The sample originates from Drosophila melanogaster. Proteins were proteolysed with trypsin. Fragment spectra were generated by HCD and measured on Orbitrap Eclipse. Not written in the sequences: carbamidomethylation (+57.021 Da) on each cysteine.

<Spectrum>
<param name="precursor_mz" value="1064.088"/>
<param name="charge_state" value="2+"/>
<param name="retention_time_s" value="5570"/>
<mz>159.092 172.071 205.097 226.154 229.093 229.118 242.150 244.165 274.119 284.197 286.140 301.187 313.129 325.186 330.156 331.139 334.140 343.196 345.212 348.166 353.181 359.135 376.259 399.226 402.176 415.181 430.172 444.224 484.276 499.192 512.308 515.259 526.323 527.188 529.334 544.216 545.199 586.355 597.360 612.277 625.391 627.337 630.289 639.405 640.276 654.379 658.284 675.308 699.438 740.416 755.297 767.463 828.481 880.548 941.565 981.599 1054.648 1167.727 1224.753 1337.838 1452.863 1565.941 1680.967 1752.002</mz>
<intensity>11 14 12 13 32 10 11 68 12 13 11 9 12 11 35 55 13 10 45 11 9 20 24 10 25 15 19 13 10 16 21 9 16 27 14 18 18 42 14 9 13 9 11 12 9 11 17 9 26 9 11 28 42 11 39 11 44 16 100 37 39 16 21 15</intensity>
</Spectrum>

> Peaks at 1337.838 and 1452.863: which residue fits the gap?
The residue mass of aspartate (D) is 115.027, which matches the gap of 115.025.

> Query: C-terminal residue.
K, lysine.

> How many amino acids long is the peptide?
Residue count: 21.

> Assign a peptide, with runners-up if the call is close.
GNGFADLDIGLLIELGAITPK - very high

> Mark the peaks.
- y2, 244.165
- y3, 345.212
- y5, 529.334
- y6, 586.355
- y7, 699.438
- y8, 828.481
- y9, 941.565
- y10, 1054.648
- y11, 1167.727
- y12, 1224.753
- y13, 1337.838
- y14, 1452.863
- y15, 1565.941
- y16, 1680.967
- y17, 1752.002
- b2, 172.071
- b3, 229.093
- b7, 675.308
- y2-18, 226.154
- y5-17, 512.308
- b4-17, 359.135
- b5-17, 430.172
- b6-18, 544.216
- b6-17, 545.199
- b7-17, 658.284
- internal GF, 205.097
- internal DL, 229.118
- internal LGA, 242.150
- internal IGL, 284.197
- internal DIG, 286.140
- internal FAD, 334.140
- internal GAIT, 343.196
- internal ADLD, 415.181

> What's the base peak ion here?
At m/z 1224.753: y12, corresponding to the last 12 residues (GLLIELGAITPK), charge 1+.

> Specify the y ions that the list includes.
y2, y3, y5, y6, y7, y8, y9, y10, y11, y12, y13, y14, y15, y16 and y17.